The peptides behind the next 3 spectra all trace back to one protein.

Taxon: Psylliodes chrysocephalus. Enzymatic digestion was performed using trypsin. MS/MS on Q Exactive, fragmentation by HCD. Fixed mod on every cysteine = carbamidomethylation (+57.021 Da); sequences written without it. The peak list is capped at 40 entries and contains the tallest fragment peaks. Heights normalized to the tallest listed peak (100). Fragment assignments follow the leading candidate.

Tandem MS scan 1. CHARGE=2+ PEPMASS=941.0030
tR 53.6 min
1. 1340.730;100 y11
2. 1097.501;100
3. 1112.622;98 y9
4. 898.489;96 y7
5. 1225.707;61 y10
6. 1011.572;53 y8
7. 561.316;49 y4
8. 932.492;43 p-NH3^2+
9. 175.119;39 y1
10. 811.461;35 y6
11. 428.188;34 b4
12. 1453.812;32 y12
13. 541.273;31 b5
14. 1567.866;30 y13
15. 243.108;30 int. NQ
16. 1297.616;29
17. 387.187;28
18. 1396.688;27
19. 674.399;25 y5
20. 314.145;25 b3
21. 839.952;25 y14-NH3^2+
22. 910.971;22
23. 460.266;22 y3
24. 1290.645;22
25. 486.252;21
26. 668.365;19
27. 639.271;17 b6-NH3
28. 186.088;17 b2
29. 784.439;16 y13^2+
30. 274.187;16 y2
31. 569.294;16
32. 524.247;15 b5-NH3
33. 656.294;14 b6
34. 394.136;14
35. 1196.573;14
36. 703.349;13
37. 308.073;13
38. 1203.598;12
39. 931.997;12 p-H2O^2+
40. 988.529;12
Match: ANQNLDLTISHITWVR - almost certain

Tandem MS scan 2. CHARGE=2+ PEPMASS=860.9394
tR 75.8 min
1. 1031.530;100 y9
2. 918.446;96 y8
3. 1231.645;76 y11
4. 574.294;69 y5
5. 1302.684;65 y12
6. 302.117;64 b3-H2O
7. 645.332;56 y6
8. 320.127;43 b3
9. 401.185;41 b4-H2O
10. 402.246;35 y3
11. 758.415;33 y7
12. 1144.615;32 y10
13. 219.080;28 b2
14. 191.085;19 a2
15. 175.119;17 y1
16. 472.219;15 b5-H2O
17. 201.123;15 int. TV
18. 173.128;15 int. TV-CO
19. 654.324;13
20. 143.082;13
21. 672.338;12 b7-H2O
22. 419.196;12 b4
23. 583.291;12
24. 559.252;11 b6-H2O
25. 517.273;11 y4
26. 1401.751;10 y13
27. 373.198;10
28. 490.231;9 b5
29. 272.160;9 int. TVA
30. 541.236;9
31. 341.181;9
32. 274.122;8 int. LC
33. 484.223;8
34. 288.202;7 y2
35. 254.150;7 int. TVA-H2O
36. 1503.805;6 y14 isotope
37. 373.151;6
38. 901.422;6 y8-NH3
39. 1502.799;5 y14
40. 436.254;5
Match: SMTVASLLCLAGDNIR - almost certain

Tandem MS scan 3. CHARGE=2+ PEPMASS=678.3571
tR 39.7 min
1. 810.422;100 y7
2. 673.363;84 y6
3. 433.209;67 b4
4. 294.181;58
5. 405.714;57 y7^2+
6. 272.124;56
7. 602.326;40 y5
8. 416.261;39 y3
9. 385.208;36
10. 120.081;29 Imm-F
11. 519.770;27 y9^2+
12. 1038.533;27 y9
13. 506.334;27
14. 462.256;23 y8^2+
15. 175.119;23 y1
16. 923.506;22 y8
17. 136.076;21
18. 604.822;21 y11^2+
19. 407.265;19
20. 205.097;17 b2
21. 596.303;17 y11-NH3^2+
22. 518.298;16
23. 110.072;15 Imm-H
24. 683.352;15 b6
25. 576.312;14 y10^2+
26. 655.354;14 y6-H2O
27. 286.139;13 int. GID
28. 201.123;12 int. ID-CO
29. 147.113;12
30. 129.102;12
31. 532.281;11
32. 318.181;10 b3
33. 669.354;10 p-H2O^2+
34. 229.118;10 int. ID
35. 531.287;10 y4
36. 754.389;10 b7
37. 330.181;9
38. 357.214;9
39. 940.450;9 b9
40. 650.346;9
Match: FGIDIHAADIQR - almost certain

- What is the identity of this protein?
  Peroxidase (PSYICH_LOCUS11006, A0A9P0GCZ4).

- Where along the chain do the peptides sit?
  ANQNLDLTISHITWVR (257-272), FGIDIHAADIQR (436-447), SMTVASLLCLAGDNIR (553-568).

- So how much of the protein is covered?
  Sequence coverage is 7% (44 of 622 residues).